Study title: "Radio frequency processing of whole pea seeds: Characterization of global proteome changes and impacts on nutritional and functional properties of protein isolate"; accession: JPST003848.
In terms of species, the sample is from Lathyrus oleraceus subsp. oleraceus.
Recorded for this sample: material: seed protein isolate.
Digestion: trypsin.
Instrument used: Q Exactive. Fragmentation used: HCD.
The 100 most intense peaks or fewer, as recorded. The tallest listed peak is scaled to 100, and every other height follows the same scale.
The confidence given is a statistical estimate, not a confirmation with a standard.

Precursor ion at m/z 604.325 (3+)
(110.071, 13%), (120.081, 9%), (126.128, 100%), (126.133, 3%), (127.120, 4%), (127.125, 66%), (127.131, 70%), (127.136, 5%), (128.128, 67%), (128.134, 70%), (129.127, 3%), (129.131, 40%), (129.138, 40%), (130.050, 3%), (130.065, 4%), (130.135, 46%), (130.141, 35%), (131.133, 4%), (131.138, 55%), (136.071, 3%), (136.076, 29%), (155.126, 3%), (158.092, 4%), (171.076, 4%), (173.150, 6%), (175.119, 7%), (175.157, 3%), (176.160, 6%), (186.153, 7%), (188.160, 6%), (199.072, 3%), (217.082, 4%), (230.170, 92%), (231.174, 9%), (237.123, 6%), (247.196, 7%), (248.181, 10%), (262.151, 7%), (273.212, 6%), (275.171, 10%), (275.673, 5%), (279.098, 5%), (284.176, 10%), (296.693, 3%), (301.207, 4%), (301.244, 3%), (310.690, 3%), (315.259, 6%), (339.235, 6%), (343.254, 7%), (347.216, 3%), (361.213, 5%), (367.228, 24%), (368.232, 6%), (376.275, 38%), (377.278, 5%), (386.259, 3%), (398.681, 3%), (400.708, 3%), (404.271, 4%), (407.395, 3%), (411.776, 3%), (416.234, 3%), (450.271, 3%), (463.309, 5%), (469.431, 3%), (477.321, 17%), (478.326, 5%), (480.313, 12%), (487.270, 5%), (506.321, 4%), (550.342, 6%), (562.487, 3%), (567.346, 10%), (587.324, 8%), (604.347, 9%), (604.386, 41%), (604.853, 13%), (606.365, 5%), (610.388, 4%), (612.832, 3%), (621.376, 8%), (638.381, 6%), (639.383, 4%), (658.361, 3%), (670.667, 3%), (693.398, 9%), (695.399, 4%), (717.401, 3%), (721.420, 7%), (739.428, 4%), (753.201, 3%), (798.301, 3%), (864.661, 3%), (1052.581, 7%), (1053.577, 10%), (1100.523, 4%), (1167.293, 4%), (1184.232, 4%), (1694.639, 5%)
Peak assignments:
126.128: reporter ion
230.170: whole tag
128.134: reporter ion
127.131: reporter ion
128.128: reporter ion
127.125: reporter ion
131.138: reporter ion
130.135: reporter ion
129.138: reporter ion
129.131: reporter ion
376.275: y1
130.141: reporter ion
136.076: immonium Y
367.228: b1
477.321: y2
110.071: immonium H
480.313: b2
567.346: b3
284.176: b3 2+
275.171: b3-H2O 2+
693.398: y4
231.174: whole tag 13C
721.420: b5-H2O
368.232: b1 13C
638.381: b4
339.235: a1
478.326: y2 13C
361.213: b5-H2O 2+
377.278: y1 13C
127.136: reporter ion
275.673: b3-H2O 2+ 13C
606.365: y3
739.428: b5
610.388: a4
639.383: b4 13C
127.120: reporter ion
131.133: reporter ion
310.690: b4-H2O 2+
129.127: reporter ion
126.133: reporter ion
Interpretation: [TMT6plex]-HLSATYDTSETK[TMT6plex]
Confidence: 99%
Alternatives: n/a
Modified residues: a TMT 6/10/11-plex tag on the N-terminus and a TMT 6/10/11-plex tag on K12
Monoisotopic mass: 1809.9514 Da
Explained intensity: 74%
Cleavages seen: 9 of 11
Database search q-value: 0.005
Protein's organism: Pisum sativum